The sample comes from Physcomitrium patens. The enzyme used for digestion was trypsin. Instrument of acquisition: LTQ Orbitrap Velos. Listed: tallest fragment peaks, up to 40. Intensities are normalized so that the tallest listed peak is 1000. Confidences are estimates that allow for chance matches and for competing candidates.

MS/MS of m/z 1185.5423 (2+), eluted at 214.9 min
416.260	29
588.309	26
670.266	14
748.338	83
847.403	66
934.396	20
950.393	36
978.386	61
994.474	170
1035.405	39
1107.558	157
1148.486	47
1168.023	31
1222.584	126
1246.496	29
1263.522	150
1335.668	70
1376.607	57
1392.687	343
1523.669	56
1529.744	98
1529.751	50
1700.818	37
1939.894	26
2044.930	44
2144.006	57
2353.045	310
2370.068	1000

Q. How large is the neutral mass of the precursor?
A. Evaluating 2 × (m/z − 1.00728) gives 2369.070 Da.

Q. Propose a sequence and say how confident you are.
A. [Gln->pyro-Glu]-QDVSQEGNHGLDIFVC[Carbamidomethyl]GDQIR
Chance of being right: 0.99

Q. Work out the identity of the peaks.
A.
| m/z | ion |
|---|---|
| 416.260 | y3 |
| 588.309 | y5 |
| 670.266 | b6 |
| 748.338 | y6 |
| 847.403 | y7 |
| 950.393 | a9 |
| 978.386 | b9 |
| 994.474 | y8 |
| 1035.405 | b10 |
| 1107.558 | y9 |
| 1148.486 | b11 |
| 1222.584 | y10 |
| 1246.496 | b12-NH3 |
| 1263.522 | b12 |
| 1335.668 | y11 |
| 1376.607 | b13 |
| 1392.687 | y12 |
| 1523.669 | b14 |
| 1529.751 | y13 |
| 1700.818 | y15 |
| 1939.894 | y17-H2O |
| 2044.930 | y18 |
| 2144.006 | y19 |
| 2370.068 | prec |

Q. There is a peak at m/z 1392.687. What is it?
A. It is y12 at m/z 1392.687: the last 12 residues (GLDIFVCGDQIR), charge 1+.